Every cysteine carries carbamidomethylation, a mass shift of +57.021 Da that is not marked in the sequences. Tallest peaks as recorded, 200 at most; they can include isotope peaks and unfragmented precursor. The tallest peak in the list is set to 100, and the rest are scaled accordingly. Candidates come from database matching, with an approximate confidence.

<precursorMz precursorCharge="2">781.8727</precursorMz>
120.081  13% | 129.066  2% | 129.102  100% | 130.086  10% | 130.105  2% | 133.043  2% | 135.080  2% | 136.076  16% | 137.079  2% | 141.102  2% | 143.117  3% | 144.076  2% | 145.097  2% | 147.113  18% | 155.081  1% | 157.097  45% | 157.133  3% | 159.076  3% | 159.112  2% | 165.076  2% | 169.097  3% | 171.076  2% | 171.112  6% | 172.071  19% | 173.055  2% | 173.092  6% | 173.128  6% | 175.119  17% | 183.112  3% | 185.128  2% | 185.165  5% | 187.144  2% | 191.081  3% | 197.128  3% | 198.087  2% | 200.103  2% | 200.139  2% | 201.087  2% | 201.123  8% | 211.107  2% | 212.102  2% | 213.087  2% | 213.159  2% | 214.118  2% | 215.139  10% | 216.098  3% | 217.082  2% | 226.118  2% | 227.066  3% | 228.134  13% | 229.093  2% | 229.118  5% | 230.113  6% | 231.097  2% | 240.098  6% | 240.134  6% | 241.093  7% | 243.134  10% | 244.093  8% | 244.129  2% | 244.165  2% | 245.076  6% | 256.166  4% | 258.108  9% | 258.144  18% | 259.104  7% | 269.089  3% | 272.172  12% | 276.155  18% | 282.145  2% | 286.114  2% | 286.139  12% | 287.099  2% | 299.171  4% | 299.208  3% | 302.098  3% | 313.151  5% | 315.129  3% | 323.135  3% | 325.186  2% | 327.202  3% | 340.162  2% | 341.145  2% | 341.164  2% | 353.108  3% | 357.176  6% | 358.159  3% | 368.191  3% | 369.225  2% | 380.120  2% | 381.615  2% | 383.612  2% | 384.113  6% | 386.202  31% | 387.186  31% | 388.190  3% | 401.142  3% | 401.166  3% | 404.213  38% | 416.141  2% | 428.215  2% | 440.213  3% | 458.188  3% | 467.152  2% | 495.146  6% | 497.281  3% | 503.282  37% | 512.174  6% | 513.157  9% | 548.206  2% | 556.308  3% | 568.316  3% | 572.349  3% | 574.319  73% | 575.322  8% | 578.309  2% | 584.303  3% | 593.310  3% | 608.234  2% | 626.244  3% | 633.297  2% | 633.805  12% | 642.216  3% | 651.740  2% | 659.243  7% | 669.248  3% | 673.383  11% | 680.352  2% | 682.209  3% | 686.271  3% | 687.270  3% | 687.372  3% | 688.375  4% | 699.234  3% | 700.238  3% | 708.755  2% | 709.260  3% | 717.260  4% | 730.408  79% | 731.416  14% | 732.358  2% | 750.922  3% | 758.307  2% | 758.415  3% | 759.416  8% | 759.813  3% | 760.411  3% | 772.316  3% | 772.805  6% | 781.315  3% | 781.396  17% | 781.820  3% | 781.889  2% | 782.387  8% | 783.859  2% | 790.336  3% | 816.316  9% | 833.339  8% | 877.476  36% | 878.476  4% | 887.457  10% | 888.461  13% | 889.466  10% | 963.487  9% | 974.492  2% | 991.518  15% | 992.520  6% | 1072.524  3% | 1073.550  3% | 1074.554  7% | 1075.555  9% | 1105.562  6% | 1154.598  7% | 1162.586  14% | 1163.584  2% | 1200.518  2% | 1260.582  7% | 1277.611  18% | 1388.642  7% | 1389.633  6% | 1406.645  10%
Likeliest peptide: (+43.01)-IEDGNNFGVAVQEK
Posterior probability: 0.80
Peak labels: 120.08 -> immonium F, 129.10 -> a1, 130.09 -> y1-NH3, 130.11 -> a1 M+1, 143.12 -> internal VA-CO, 144.08 -> internal GN-CO, 147.11 -> y1, 157.10 -> b1, 171.11 -> internal VA, 172.07 -> internal GN, 173.06 -> internal DG, 200.14 -> internal VQ-CO, 217.08 -> internal ED-CO, 227.07 -> internal ED-H2O, 228.13 -> internal VQ, 229.09 -> internal NN, 230.11 -> internal QE-CO, 240.10 -> internal QE-H2O, 245.08 -> internal ED, 258.11 -> internal QE, 258.14 -> a2, 276.16 -> y2, 286.11 -> internal GNN, 286.14 -> b2, 287.10 -> internal DGN, 299.17 -> internal AVQ, 302.10 -> internal EDG, 327.20 -> internal GVAV, 357.18 -> internal VQE, 386.20 -> y3-H2O, 387.19 -> y3-NH3, 388.19 -> y3-NH3 M+1, 401.14 -> internal DGNN, 401.17 -> b3, 404.21 -> y3, 416.14 -> internal EDGN, 428.22 -> internal AVQE, 458.19 -> b4, 503.28 -> y4, 556.31 -> y5-H2O, 574.32 -> y5, 575.32 -> y5 M+1, 669.25 -> b6-NH3, 673.38 -> y6, 686.27 -> b6, 687.27 -> b6 M+1, 730.41 -> y7, 731.42 -> y7 M+1, 816.32 -> b7-NH3, 833.34 -> b7, 877.48 -> y8, 878.48 -> y8 M+1, 974.49 -> y9-NH3, 991.52 -> y9, 992.52 -> y9 M+1, 1105.56 -> y10, 1162.59 -> y11, 1163.58 -> y11 M+1, 1260.58 -> y12-NH3, 1277.61 -> y12, 1388.64 -> y13-H2O, 1406.65 -> y13

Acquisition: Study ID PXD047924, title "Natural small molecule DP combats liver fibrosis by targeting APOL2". organism=Homo sapiens. Sample details: strain: LX-2; material: hepatic stellate cells (live-cell labeling); comparison: 20 µM DP-PT probe versus 20 µM DP-PT probe plus 100 µM DP. Proteolysis: trypsin. The peptide ions were fragmented by HCD; the mass spectrometer was Q Exactive.